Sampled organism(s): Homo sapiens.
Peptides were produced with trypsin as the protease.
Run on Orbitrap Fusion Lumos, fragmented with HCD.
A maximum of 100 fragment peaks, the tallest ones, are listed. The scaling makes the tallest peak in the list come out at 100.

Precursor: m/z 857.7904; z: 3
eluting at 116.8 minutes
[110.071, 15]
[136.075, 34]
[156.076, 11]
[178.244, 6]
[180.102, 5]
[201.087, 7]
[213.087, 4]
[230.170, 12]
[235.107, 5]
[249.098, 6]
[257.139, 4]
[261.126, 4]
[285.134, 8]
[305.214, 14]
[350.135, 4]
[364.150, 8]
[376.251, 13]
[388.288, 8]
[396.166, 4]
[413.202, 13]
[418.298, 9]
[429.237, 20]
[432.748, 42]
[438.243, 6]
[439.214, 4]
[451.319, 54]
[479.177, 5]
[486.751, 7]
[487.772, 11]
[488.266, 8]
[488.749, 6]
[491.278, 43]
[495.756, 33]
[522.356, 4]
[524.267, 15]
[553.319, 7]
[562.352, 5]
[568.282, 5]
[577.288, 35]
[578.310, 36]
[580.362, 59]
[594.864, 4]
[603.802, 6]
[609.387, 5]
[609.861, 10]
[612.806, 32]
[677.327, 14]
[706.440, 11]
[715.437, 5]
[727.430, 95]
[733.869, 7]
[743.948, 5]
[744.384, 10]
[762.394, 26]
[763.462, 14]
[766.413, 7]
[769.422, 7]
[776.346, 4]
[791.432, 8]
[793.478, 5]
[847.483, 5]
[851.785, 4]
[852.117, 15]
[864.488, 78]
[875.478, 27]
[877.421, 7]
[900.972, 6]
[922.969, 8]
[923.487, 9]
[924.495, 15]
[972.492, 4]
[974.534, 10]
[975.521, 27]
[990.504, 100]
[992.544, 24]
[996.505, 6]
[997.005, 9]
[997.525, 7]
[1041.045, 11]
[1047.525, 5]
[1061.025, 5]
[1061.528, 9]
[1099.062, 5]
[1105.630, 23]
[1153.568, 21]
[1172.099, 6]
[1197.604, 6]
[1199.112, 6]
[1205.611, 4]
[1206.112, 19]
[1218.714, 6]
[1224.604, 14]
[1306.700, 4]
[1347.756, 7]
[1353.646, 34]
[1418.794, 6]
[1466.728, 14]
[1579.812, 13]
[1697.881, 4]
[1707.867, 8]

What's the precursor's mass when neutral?
The expression (m/z − 1.00728) × 3 evaluates to 2570.349 Da.

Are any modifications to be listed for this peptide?
Modified: yes (a TMTpro tag on the N-terminus and a TMTpro tag on K17).

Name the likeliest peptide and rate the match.
(tmtpro)-ADSPSIDYAELLQHFEK(tmtpro), firm

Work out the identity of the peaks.
110.071 immonium H
136.075 immonium Y
201.087 AE internal
235.107 YA internal
257.139 HF-CO internal
285.134 HF internal
305.214 intact tag
350.135 DYA internal
364.150 YAE internal
376.251 b1+
413.202 PSID internal
432.748 y4++
451.319 y1+
479.177 DYAE internal
487.772 y5-H2O++
488.266 y5-NH3++
491.278 b2+
553.319 y6++
562.352 y2-H2O+
578.310 b3+
580.362 y2+
609.861 y7++
727.430 y3+
744.384 b5-H2O+
762.394 b5+
791.432 y10++
847.483 a6+
851.785 p-H2O+++
852.117 p-NH3+++
864.488 y4+
875.478 b6+
922.969 b14++
972.492 b7-H2O+
974.534 y5-H2O+
975.521 y5-NH3+
990.504 b7+
992.544 y5+
996.505 b15++
997.005 b15++ M+1
997.525 y14++
1041.045 y15++
1061.025 b16++
1061.528 b16++ M+1
1105.630 y6+
1153.568 b8+
1218.714 y7+
1224.604 b9+
1347.756 y8+
1353.646 b10+
1418.794 y9+
1466.728 b11+
1579.812 b12+
1707.867 b13+

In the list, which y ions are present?
y1, y2, y3, y4, y5, y6, y7, y8, y9, y10, y14 and y15.

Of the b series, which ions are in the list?
b1, b2, b3, b5, b6, b7, b8, b9, b10, b11, b12, b13, b14, b15 and b16.

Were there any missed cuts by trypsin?
No, none.